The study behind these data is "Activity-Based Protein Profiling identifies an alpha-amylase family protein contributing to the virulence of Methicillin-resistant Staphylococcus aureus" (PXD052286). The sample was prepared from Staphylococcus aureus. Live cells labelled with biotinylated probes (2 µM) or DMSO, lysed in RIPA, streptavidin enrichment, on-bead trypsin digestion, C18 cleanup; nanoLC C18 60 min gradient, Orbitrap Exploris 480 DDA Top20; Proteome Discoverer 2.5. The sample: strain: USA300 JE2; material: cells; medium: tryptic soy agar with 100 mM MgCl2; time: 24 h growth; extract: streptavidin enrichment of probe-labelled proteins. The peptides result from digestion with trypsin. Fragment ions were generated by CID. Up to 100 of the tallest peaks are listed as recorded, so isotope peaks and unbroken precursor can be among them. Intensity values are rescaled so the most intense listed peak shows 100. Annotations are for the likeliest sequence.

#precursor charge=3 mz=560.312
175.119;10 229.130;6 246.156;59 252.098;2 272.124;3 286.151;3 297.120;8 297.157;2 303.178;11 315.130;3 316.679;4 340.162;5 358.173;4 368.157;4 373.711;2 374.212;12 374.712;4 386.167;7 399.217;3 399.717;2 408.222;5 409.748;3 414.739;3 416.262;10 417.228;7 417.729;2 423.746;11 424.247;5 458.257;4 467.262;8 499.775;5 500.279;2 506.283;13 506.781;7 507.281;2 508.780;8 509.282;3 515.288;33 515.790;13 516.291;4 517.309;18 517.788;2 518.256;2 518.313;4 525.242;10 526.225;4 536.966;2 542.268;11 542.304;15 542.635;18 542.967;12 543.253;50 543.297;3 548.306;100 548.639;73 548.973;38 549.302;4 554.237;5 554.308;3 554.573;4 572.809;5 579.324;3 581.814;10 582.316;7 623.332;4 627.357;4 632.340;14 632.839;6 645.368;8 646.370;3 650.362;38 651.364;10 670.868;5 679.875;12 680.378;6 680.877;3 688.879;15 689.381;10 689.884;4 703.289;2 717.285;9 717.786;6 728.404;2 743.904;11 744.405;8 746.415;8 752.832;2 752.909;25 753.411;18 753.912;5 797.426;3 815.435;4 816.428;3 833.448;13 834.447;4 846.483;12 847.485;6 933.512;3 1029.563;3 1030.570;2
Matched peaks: 175.12 is y1, 303.18 is y2, 416.26 is y3, 517.31 is y4, 645.37 is y5, 746.42 is y6, 373.71 is y6^2, 833.45 is y7, 417.23 is y7^2, 1029.56 is y9, 515.29 is y9^2, 579.32 is b6, 650.36 is b7, 374.21 is b8^2, 846.48 is b9, 423.75 is b9^2, 933.51 is b10, 467.26 is b10^2, 517.79 is b11^2, 581.81 is b12^2, 632.34 is b13^2, 688.88 is b14^2, 752.91 is b15^2, 286.15 is y2-17, 627.36 is y5-18, 728.40 is y6-18, 815.44 is y7-18, 816.43 is y7-17, 408.22 is y7-18^2, 506.28 is y9-18^2, 316.68 is b7-18^2, 414.74 is b9-18^2, 458.26 is b10-18^2, 508.78 is b11-18^2, 572.81 is b12-18^2, 623.33 is b13-18^2, 679.88 is b14-18^2, 743.90 is b15-18^2, 554.31 is parent-18^3, 374.71 is b8^2 M+1, 417.73 is y7^2 M+1, 424.25 is b9^2 M+1, 506.78 is y9-18^2 M+1, 507.28 is y9-18^2 M+2, 509.28 is b11-18^2 M+1, 515.79 is y9^2 M+1, 516.29 is y9^2 M+2, 518.31 is y4 M+1, 582.32 is b12^2 M+1, 632.84 is b13^2 M+1, 646.37 is y5 M+1, 651.36 is b7 M+1, 680.38 is b14-18^2 M+1, 680.88 is b14-18^2 M+2, 689.38 is b14^2 M+1, 689.88 is b14^2 M+2, 744.41 is b15-18^2 M+1, 753.41 is b15^2 M+1, 753.91 is b15^2 M+2, 834.45 is y7 M+1, 847.49 is b9 M+1, 1030.57 is y9 M+1
Peptide matches:
* HLGIGTAPVSTQTLQR	99%
Elemental formula: C72H123N23O23
Share of listed intensity explained: 50%
Cleavages seen: 10 of 15
Protein match: Adenylosuccinate lyase (purB, Q99SX9)
Residues: 201-216
Taxon: Staphylococcus aureus
Neutral mass: 1677.914 Da